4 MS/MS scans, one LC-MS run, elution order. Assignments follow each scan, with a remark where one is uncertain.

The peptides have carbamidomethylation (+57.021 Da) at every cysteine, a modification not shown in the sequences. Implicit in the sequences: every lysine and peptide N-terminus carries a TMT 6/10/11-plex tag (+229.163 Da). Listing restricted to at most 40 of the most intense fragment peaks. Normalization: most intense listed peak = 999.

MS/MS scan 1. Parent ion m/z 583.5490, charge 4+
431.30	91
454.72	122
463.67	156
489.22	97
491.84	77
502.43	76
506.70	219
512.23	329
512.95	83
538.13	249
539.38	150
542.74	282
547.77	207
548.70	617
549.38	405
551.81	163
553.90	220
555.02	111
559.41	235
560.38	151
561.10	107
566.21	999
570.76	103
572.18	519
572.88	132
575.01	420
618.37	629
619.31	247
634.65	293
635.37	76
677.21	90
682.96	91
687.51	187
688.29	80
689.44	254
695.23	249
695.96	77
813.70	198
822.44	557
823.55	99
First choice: TSAEAPSHHLQQQQQQQR (more likely than not, 70%); or something unlisted (less likely, 30%)
Fragment ions:
b4 618.37
y13^3 548.70
y14^3 572.18
b13^3 549.38
b5 689.44
b11^2 695.23
b4+i 619.31
y4 559.41
y5 687.51
b3 489.22
y3 431.30

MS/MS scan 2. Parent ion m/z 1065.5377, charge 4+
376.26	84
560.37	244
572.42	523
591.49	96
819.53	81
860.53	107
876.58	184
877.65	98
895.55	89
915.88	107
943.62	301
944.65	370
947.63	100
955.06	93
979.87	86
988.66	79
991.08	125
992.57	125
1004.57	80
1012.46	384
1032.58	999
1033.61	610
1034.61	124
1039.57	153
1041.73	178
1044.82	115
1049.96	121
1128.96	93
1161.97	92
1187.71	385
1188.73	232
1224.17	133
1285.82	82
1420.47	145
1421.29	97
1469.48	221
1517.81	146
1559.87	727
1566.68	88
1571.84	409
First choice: YGPQYGHPPPPPPPPEYGPHADSPVLM(+15.99)VYGLDQSK (highly likely, 90%)
Fragment ions:
b7 1032.58
b7+i 1033.61
b20-H2O^2 1187.71
y6 876.58
y7 1039.57
b12 1517.81
y24^2 1420.47
b26^3 992.57
y6+i 877.65
y3 591.49
b29^3 1128.96
y19^2 1161.97
b6 895.55
y25^3 979.87
y1 376.26
y9 1285.82
y5 819.53
a7 1004.57

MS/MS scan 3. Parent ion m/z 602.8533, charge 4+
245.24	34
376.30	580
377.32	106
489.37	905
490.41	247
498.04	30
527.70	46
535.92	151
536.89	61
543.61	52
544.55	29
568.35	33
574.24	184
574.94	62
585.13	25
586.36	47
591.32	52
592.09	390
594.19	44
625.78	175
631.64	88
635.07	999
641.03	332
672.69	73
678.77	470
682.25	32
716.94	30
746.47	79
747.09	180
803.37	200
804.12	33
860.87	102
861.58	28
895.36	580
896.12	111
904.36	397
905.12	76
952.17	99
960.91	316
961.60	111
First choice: HLQLAIRGDEELDSLIK (about even, 55%); or something unlisted (about even, 45%)
Fragment ions:
y2 489.37
y1 376.30
b16^3 678.77
b14^2 904.36
b15^3 641.03
b15^2 960.91
y2+i 490.41
b12^2 803.37
b13^3 574.24
b12^3 535.92
y1+i 377.32
b13^2 860.87
b11^2 746.47
b3-NH3 591.32
y2^2 245.24

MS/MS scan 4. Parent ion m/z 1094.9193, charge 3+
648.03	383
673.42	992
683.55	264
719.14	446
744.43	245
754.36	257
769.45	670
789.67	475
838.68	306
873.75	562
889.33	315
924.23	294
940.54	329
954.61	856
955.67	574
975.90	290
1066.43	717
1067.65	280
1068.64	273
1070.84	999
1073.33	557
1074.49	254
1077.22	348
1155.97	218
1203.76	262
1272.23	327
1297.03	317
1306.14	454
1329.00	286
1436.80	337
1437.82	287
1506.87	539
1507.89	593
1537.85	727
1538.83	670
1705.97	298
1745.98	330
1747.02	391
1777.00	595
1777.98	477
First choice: AAAPGTLEPDAAAATPAAPSPASLPLAPGCALR (highly likely, 90%)
Fragment ions:
y6 673.42
y9 954.61
b15 1537.85
y23^2 1066.43
b15+i 1538.83
b18 1777.00
y15+i 1507.89
y9+i 955.67
y18^2 873.75
y15 1506.87
b18+i 1777.98
y16^2 789.67
b27^2 1306.14
y18+i 1747.02
b14 1436.80
y18 1745.98
b8 940.54
b27-H2O^2 1297.03
b18^2 889.33
b17 1705.97
y19^2 924.23
b14+i 1437.82
y10 1067.65
b13^2 683.55
y15^2 754.36
y7 744.43

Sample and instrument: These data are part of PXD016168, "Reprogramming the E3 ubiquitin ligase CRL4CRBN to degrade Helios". Taxon: Homo sapiens. Sample details: run type: fraction series; strain: Jurkat; material: cells; health: T-cell acute lymphoblastic leukemia cell line; time: 4 hours; tmt channels: vehicle (DMSO) x3, ALV1 1 µM, ALV2 1 µM; fraction: 13. Digestion: trypsin. Acquisition details: instrument Orbitrap Fusion Lumos, fragmentation CID. Low-resolution MS/MS; allow 0.5 m/z on fragment masses.